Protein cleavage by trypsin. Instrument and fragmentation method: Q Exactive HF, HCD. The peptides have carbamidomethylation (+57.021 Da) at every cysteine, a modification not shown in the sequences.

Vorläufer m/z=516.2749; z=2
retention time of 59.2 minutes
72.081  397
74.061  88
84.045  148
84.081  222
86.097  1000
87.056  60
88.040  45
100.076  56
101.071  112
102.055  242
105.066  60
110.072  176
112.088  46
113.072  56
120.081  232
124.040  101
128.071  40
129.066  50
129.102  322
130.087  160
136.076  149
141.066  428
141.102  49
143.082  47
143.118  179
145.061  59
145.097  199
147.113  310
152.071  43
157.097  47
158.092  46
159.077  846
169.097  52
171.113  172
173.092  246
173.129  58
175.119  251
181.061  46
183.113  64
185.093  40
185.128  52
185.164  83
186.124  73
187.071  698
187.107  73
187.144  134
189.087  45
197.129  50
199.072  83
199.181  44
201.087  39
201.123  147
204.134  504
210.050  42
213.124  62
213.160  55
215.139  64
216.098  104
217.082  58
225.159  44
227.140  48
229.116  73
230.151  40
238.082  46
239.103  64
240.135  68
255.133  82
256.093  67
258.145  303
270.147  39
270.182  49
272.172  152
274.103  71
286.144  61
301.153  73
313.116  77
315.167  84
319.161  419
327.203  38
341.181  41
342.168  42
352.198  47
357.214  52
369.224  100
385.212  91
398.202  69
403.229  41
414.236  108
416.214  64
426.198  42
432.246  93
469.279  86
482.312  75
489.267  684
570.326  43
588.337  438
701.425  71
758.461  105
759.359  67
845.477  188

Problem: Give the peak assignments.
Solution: imm. L/I 86.097; a2 159.077; b2 187.071; y5 489.267; y2 204.134; y6 588.337; y3 319.161; imm. V 72.081; y1-H2O 129.102; y1 147.113; int SGL 258.145; imm. E 102.055; imm. K-NH3 84.081; y9 845.477; int GL-CO 143.118; int GL 171.113; y1-NH3 130.087; imm. E-H2O 84.045; y4-H2O 414.236; y4 432.246; int VGID 385.212; int ES-H2O 199.072; int LV-CO 185.164; b4-H2O 313.116; y2-H2O 186.124; y3-H2O 301.153; y2-NH3 187.107; b3 274.103; y7 701.425; int SGL-H2O 240.135; b3-H2O 256.093; int SG 145.061; int ES 217.082; int LV 213.160; int SGLV 357.214; int GLV 270.182; int VG 157.097; int ES-CO 189.087; imm. D 88.040; y6-H2O 570.326; b5-H2O 426.198; int GLVG 327.203

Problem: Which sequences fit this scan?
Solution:
- GESGLVGIDGK | very high

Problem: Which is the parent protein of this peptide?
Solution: Collagen alpha-1(IV) chain (emb-9, P17139, Caenorhabditis elegans), residues 883 to 893.

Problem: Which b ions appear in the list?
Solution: b2 and b3.

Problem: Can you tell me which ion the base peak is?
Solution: The m/z 86.097 peak is imm. L/I, meaning the immonium ion of leucine or isoleucine.